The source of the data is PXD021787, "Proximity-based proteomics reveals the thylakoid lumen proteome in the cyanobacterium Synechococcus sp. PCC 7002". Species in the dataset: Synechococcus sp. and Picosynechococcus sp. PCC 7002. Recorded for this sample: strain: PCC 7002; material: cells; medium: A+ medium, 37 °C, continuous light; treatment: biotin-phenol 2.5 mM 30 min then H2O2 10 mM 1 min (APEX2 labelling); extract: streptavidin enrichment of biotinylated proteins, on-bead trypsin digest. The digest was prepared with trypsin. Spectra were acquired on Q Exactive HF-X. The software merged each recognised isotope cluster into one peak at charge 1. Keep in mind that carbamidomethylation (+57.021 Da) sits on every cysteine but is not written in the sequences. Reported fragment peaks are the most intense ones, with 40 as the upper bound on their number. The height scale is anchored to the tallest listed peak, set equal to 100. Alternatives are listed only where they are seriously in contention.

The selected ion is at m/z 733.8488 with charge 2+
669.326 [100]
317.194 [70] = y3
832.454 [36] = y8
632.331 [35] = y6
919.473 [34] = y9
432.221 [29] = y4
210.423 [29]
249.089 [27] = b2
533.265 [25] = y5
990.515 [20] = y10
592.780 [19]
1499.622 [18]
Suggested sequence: M(ox)TNNASSIVTN(deam)AAR
Probability correct: 98%
Runners-up: none
Molecular formula: C57H99N19O24S | Explained intensity: 62% | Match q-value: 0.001 | Source protein: C-phycocyanin subunit beta (cpcB, P03944) | Residues: 44-57